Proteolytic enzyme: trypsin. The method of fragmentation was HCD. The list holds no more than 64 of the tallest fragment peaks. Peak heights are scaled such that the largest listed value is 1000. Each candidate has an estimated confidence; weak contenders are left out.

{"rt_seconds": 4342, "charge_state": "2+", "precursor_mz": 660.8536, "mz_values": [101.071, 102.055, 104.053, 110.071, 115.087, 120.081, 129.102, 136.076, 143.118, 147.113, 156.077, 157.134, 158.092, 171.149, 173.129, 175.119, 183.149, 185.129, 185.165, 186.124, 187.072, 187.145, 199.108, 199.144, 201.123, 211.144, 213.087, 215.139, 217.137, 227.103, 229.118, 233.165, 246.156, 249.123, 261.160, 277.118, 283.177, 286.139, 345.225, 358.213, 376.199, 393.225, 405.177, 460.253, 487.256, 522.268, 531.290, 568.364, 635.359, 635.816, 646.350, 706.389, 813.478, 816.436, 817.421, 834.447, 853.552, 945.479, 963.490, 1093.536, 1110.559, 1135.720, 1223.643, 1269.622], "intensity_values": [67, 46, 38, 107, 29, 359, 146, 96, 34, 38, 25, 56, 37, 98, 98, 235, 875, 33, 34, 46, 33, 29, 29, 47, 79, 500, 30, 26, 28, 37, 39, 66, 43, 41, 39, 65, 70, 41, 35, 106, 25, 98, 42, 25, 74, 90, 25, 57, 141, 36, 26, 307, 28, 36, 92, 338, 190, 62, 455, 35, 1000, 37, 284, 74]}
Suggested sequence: PLFEQALEFAR (99%)
Modifications: none
Chemical formula: C62H93N15O17
Calculated monoisotopic mass: 1319.6874 Da
Explained intensity: 74%
Observed mass: 1319.693 Da
Termini: one end was not made by the enzyme
Stretches of unproven order: A6-L7
What each peak is: 101.071: Imm-Q; 102.055: Imm-E; 120.081: Imm-F; 157.134: internal AL-CO; 158.092: y1-NH3; 175.119: y1; 183.149: a2; 185.129: internal AL; 211.144: b2; 233.165: internal LF-CO; 246.156: y2; 249.123: internal FE-CO; 261.160: internal LF; 277.118: internal FE; 358.213: b3; 376.199: y3-NH3; 393.225: y3; 405.177: internal FEQ; 487.256: b4; 522.268: y4; 706.389: y6; 816.436: y7-H2O; 817.421: y7-NH3; 834.447: y7; 945.479: y8-H2O; 963.490: y8; 1093.536: y9-NH3; 1110.559: y9; 1223.643: y10